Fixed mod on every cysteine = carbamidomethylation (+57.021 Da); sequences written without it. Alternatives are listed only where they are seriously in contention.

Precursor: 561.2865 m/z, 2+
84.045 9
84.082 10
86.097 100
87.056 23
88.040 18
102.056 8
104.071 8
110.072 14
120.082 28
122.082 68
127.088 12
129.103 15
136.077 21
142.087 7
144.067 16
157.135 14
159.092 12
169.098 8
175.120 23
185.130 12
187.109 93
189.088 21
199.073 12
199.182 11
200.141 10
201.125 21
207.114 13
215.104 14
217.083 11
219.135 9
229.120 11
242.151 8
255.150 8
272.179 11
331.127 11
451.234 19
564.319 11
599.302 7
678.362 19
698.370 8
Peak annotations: 84.05: Imm-E-H2O, 86.10: Imm-L/I, 87.06: Imm-N, 88.04: a1+, 102.06: Imm-E, 120.08: Imm-F, 175.12: y1+, 189.09: a2+, 199.07: b2-H2O+, 217.08: b2+, 331.13: b3+, 451.23: y3+, 564.32: y4+, 678.36: y5+
Top hit: DTNLNIFER (99%)
Elemental formula: C48H76N14O17
Precursor error: +6.4 ppm
Bonds covered: 6 of 8
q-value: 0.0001
Protein's organism: Ixodes scapularis
Measured neutral mass: 1120.558 Da
Residues whose order the peaks leave open: D1-T2, F7-E8

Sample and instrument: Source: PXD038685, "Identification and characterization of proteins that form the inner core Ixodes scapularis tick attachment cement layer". The study covers Ixodes scapularis and Oryctolagus cuniculus. Recorded for this sample: extract: urea protein extract, trypsin digest. Proteins were cut into peptides with trypsin. The mass spectrometer used for acquisition was Q Exactive HF.